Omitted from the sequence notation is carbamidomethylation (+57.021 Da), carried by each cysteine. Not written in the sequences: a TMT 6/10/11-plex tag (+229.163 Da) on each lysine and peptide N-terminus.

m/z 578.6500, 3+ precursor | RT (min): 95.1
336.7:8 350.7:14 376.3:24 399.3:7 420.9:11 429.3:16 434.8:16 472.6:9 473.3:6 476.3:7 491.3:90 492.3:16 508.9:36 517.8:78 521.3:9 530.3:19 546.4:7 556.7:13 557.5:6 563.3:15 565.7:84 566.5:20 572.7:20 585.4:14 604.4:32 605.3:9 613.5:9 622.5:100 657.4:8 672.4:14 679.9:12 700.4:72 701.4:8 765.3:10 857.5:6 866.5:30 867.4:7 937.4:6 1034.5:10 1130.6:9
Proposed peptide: LYGHPATCLAVFR
Confidence: very high
Modifications: only the fixed ones | Chemical formula: C77[13C]4H125N20[15N]O19S | Matched intensity: 53% | Cleavages seen: 8 of 12 | Source protein: General transcription factor IIH subunit 4 (GTF2H4, Q92759) | Order not fixed by the main ion series: L1-G3, V11-R13
Annotation:
492.3 y4+
605.3 y5+
765.3 y6+
866.5 y7+
937.4 y8+
1034.5 y9+
517.8 y9++
563.3 b3+
700.4 b4+
350.7 b4++
399.3 b5++
434.8 b6++
565.7 b8++
657.4 b10++
508.9 y9-H2O++
546.4 b3-NH3+
476.3 b7-H2O++
672.4 a4+
572.7 precursor-H2O+++
701.4 b4+ 13C
867.4 y7+ 13C

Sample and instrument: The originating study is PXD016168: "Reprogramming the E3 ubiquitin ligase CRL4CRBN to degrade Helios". Sample: Homo sapiens. Sample details: run type: fraction series; strain: Jurkat; material: cells; health: T-cell acute lymphoblastic leukemia cell line; time: 4 hours; tmt channels: vehicle (DMSO) x3, ALV1 1 µM, ALV2 1 µM; fraction: 4. Proteins were digested with trypsin. Instrument used: Orbitrap Fusion Lumos. Fragmentation used: CID. Fragments were measured at unit resolution, so match them within 0.5 m/z.